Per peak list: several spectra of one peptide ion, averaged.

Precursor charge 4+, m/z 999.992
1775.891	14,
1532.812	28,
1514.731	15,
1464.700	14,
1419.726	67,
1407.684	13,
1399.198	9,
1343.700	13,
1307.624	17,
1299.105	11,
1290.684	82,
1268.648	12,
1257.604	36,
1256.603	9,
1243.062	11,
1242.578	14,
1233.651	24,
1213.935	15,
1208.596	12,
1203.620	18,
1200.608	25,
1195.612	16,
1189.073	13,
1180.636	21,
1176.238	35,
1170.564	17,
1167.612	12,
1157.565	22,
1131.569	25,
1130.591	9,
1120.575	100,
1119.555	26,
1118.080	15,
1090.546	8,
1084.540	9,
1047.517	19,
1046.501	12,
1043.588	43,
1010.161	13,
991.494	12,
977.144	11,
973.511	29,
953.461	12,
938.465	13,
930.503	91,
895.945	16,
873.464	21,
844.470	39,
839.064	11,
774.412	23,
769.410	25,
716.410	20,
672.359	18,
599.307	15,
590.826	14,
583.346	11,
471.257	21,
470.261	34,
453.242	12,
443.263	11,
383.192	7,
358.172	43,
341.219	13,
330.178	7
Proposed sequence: TGAQLGNSQLVDSLVHDGLWDAFNDYHIGVTAENLAR [0.99]
Modified residues: none
Elemental formula: C175H266N50O58
Calculated mass: 3995.9402 Da
Share of listed intensity explained: 39%
Cleavages seen: 16 of 36
Protein: Probable acetyl-CoA acetyltransferase (yqeF, Q46939)
Residues whose order the peaks leave open: T1-A3, G6-Q9, L10-V11, S13-V15, G18-D21, A22-D25, T31-R37
Marked peaks: a4 at 330.178 | internal QLV at 341.219 | b4 at 358.172 | a5 at 443.263 | b5-H2O at 453.242 | b5 at 471.257 | y11^2 at 590.826 | y12^2 at 672.359 | y7 at 774.412 | y8 at 873.464 | y16^2 at 895.945 | y9 at 930.503 | y25^3 at 938.465 | y10 at 1043.588 | y28^3 at 1047.517 | y20^2 at 1131.569 | y32^3 at 1176.238 | y11 at 1180.636 | y21^2 at 1189.073 | y33^3 at 1213.935 | y34^3 at 1256.603 | y22^2 at 1257.604 | y12 at 1343.700 | y26^2 at 1464.700

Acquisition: Sample species: Escherichia coli. Method used for fragmentation: HCD.